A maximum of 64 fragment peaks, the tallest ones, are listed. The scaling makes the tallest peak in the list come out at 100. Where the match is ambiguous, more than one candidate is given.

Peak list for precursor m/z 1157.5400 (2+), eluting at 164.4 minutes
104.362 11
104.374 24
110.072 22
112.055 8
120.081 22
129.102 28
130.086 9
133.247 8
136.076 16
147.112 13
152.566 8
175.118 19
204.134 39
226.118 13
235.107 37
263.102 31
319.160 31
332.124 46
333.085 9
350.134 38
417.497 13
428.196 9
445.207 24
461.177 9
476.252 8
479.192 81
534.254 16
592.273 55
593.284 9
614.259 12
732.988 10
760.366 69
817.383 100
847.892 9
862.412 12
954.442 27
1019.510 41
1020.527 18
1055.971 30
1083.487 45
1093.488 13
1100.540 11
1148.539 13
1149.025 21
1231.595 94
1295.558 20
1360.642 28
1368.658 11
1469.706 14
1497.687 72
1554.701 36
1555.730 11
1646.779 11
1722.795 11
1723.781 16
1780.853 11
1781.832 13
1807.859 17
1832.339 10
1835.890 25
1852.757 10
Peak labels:
y1	147.112
y2	204.134
y3	319.160
y4	479.192
y5	592.273
y7	760.366
y8	817.383
y9	954.442
y10	1083.487
y12	1295.558
b2	263.102
b3	350.134
b5	534.254
b9	1019.510
b11	1231.595
b12	1360.642
b13	1497.687
b14	1554.701
b16	1722.795
b17	1835.890
b19^2+	1055.971
y1-H2O	129.102
y1-NH3	130.086
y4-H2O	461.177
b3-H2O	332.124
b4-H2O	445.207
a2	235.107
a13	1469.706
precursor-H2O^2+	1148.539
precursor-NH3^2+	1149.025
int(GPA)	226.118
int(C[Carbamidomethyl]DG)	333.085
int(PALC[Carbamidomethyl]DG)	614.259
imm H	110.072
imm F	120.081
Likeliest peptide: DFSLASELRPDEHGPALC[Carbamidomethyl]DGK
Assignment confidence: 99%
Alternative assignments: -
Calculated monoisotopic mass: 2313.0696 Da
Share of listed intensity explained: 79%
From protein: TRAP transporter solute receptor, TAXI family (L490_3055, A0ABR4RBG6)
Position in protein: 181-201
Observed mass: 2313.065 Da
Order not shown by the fragments: D1-F2, L4-A5, S6-R9, P10-D11, P15-A16

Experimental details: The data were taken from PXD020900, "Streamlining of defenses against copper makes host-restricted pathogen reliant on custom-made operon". Origin (species): Bordetella bronchiseptica. Conditions of this sample: material: cells; medium: Stainer-Scholte medium. The enzyme used for digestion was trypsin. Data acquired on Q Exactive.